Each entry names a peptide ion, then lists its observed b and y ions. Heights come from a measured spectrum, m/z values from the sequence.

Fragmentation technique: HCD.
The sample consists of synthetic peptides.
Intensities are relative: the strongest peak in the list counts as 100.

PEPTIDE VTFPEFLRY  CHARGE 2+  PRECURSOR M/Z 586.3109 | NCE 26
182.081 1 <y1> | 201.123 39 <b2> | 338.182 4 <y2> |
348.192 2 <b3> | 412.719 92 <y6²⁺> | 451.266 3 <y3> |
486.253 100 <y7²⁺> | 495.774 1 <b8²⁺> | 536.777 1 <y8²⁺> |
598.335 5 <y4> | 727.377 6 <y5> | 824.430 74 <y6> |
971.499 24 <y7> | 1072.546 6 <y8>

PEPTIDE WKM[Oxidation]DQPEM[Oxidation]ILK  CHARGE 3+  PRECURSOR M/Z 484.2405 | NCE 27
147.113 18 <y1> | 260.197 10 <y2> | 289.126 17 <b4²⁺> |
315.182 3 <b2> | 353.155 8 <b5²⁺> | 373.281 4 <y3> |
373.709 69 <y6²⁺> | 520.316 17 <y4> | 539.720 2 <b8²⁺> |
577.244 21 <b4> | 596.262 2 <b9²⁺> | 632.817 30 <y10²⁺> |
649.359 15 <y5> | 705.302 10 <b5> | 746.412 100 <y6> |
874.470 1 <y7>

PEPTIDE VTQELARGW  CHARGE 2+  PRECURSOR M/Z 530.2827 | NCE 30
201.123 48 <b2> | 205.097 60 <y1> | 262.119 20 <y2> |
301.674 12 <y5²⁺> | 329.182 6 <b3> | 418.220 26 <y3> |
428.238 1 <b8²⁺> | 430.225 22 <y7²⁺> | 458.225 12 <b4> |
480.749 22 <y8²⁺> | 489.257 76 <y4> | 571.309 3 <b5> |
602.341 72 <y5> | 642.346 2 <b6> | 731.383 100 <y6> |
798.447 7 <b7> | 859.442 82 <y7> | 960.490 26 <y8>

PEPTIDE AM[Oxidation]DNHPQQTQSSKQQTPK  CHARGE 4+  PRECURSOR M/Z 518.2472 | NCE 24
219.080 8 <b2> | 244.166 3 <y2> | 293.108 3 <b5²⁺> |
334.107 3 <b3> | 469.693 1 <b8²⁺> | 495.927 53 <y13³⁺> |
516.278 1 <y9²⁺> | 541.613 2 <y14³⁺> | 566.801 2 <y10²⁺> |
579.627 14 <y15³⁺> | 585.209 12 <b5> | 601.330 2 <y5> |
617.970 100 <y16³⁺> | 630.831 3 <y11²⁺> | 666.981 38 <y17³⁺> |
743.386 6 <y13²⁺>

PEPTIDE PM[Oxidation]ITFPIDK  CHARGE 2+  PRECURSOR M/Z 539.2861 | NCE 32
147.113 30 <y1> | 245.095 25 <b2> | 262.140 20 <y2> |
358.180 9 <b3> | 459.227 6 <b4> | 472.277 27 <y4> |
606.296 11 <b5> | 619.345 6 <y5> | 720.393 17 <y6> |
816.432 1 <b7> | 833.477 22 <y7> | 980.512 100 <y8>

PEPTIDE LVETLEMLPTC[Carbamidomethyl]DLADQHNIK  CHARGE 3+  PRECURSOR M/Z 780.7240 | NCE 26
147.113 2 <y1> | 213.160 44 <b2> | 342.202 12 <b3> |
374.240 2 <y3> | 443.250 12 <b4> | 469.756 1 <y8²⁺> |
511.299 5 <y4> | 556.334 5 <b5> | 607.285 5 <y10²⁺> |
639.357 7 <y5> | 657.809 2 <y11²⁺> | 685.377 5 <b6> |
706.335 100 <y12²⁺> | 754.384 10 <y6> | 762.877 38 <y13²⁺> |
816.417 4 <b7> | 825.421 8 <y7> | 828.398 27 <y14²⁺> |
892.919 42 <y15²⁺> | 929.501 2 <b8> | 938.505 5 <y8> |
949.461 23 <y16²⁺> | 999.985 23 <y17²⁺> | 1053.532 4 <y9> |
1064.506 43 <y18²⁺> | 1114.040 3 <y19²⁺> | 1213.563 4 <y10> |
1314.611 3 <y11> | 1411.663 38 <y12> | 1524.748 1 <y13>